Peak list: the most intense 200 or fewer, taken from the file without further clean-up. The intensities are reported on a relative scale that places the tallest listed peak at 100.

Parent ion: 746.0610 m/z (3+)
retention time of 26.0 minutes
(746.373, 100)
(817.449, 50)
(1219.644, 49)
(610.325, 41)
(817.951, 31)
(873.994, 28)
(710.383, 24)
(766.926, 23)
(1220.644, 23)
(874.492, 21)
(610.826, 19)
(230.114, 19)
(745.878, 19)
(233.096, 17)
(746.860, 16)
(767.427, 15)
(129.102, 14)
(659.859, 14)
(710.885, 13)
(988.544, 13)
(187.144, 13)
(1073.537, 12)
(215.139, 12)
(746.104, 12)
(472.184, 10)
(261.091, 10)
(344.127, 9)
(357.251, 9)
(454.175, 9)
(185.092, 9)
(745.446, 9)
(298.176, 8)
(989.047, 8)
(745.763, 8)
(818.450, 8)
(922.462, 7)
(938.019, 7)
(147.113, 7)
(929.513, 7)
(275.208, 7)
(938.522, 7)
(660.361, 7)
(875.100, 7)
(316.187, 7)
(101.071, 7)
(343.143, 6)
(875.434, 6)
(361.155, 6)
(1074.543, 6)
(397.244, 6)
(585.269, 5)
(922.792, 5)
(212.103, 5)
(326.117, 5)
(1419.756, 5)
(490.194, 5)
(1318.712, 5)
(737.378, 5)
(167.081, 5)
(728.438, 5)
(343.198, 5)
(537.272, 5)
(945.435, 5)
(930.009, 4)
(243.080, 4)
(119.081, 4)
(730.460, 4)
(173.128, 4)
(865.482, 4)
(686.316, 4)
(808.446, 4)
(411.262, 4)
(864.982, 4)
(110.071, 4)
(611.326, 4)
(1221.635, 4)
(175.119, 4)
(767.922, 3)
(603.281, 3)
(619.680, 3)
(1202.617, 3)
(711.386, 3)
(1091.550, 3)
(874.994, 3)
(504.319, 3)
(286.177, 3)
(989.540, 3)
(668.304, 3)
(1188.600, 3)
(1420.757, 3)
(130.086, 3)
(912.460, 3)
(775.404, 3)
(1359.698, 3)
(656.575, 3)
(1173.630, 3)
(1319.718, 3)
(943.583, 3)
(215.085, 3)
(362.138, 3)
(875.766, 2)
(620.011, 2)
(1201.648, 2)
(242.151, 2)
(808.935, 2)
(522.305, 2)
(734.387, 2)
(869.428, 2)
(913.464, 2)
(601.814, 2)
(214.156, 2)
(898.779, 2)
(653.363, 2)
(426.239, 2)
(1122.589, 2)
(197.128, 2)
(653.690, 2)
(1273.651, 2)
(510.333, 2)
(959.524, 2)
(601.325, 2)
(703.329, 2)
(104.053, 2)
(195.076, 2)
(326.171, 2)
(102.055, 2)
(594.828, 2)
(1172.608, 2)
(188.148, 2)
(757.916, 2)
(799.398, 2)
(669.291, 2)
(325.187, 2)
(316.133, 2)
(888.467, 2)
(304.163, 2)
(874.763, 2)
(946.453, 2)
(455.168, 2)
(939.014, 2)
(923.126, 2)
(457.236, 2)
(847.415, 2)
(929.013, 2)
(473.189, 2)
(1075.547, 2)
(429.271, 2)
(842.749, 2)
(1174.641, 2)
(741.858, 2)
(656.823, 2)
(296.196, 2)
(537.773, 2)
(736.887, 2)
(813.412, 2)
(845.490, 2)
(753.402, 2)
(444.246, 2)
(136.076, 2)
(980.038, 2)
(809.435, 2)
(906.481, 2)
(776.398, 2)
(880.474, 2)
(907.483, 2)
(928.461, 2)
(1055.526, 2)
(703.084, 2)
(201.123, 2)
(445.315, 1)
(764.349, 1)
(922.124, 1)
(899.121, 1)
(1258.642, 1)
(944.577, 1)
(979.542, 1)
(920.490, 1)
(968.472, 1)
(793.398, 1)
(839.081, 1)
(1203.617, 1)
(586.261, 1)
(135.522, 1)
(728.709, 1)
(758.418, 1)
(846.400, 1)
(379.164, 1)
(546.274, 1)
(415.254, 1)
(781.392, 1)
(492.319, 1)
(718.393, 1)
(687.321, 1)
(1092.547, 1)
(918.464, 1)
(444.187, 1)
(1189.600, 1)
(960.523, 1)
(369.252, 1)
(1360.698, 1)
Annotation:
- 147.11: y1
- 275.21: y2
- 445.32: y4
- 730.46: y6
- 845.49: y7
- 959.52: y8
- 1122.59: y9
- 1219.64: y10
- 610.33: y10 2+
- 1318.71: y11
- 659.86: y11 2+
- 1419.76: y12
- 710.38: y12 2+
- 766.93: y13 2+
- 817.45: y14 2+
- 873.99: y15 2+
- 938.02: y16 2+
- 988.54: y17 2+
- 261.09: b2
- 362.14: b3
- 490.19: b4
- 603.28: b5
- 918.46: b8
- 129.10: y1-H2O
- 130.09: y1-NH3
- 357.25: y3-NH3
- 1202.62: y10-NH3
- 601.33: y10-H2O 2+
- 601.81: y10-NH3 2+
- 757.92: y13-H2O 2+
- 808.45: y14-H2O 2+
- 808.94: y14-NH3 2+
- 864.98: y15-H2O 2+
- 929.01: y16-H2O 2+
- 929.51: y16-NH3 2+
- 979.54: y17-H2O 2+
- 243.08: b2-H2O
- 344.13: b3-H2O
- 472.18: b4-H2O
- 585.27: b5-H2O
- 686.32: b6-H2O
- 799.40: b7-H2O
- 102.06: a1
- 233.10: a2
- 173.13: internal TV-CO
- 187.14: internal LT-CO
- 197.13: internal VP
- 201.12: internal TV
- 212.10: internal TQ-H2O
- 214.16: internal QL-CO
- 215.14: internal LT
- 230.11: internal TQ
- 242.15: internal QL
- 298.18: internal TVP
- 316.19: internal TLT
- 325.19: internal TQL-H2O
- 343.14: internal MTQ-H2O
- 343.20: internal TQL
- 361.16: internal MTQ
- 411.26: internal LTVP
- 415.25: internal TLTV
- 429.27: internal LTLT
- 444.25: internal TQLT
- 101.07: immonium Q
- 104.05: immonium M
- 136.08: immonium Y
- 188.15: internal LT-CO M+1
- 473.19: b4-H2O M+1
- 610.83: y10 2+ M+1
- 611.33: y10 2+ M+2
- 660.36: y11 2+ M+1
- 687.32: b6-H2O M+1
- 710.89: y12 2+ M+1
- 711.39: y12 2+ M+2
- 758.42: y13-H2O 2+ M+1
- 767.43: y13 2+ M+1
- 767.92: y13 2+ M+2
- 809.44: y14-NH3 2+ M+1
- 817.95: y14 2+ M+1
- 818.45: y14 2+ M+2
- 865.48: y15-H2O 2+ M+1
- 874.49: y15 2+ M+1
- 874.99: y15 2+ M+2
- 930.01: y16-NH3 2+ M+1
- 938.52: y16 2+ M+1
- 960.52: y8 M+1
- 980.04: y17-H2O 2+ M+1
- 989.05: y17 2+ M+1
- 989.54: y17 2+ M+2
- 1203.62: y10-NH3 M+1
- 1220.64: y10 M+1
- 1319.72: y11 M+1
- 1420.76: y12 M+1
ID: EMTQLTLTVPYNDREAVKK
Confidence in the match: more likely than not
Could also be: EMTQLTITVPYNDREAVKK, less likely
I/L variants: identical fragment masses.

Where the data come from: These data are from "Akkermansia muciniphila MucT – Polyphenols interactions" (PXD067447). Derived from Akkermansia muciniphila ATCC BAA-835. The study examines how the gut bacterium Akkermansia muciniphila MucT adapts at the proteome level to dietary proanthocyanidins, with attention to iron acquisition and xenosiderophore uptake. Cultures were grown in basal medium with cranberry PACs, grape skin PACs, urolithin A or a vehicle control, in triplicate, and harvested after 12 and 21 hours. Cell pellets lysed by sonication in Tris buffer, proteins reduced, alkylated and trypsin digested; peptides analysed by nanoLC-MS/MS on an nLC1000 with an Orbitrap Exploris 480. Recorded for this sample: strain: MucT (ATCC BAA-835); material: cells; medium: basal medium; treatment: vehicle control; time: 12 h. Peptides were produced with trypsin as the protease. Instrument and fragmentation method: Orbitrap Exploris 480, HCD.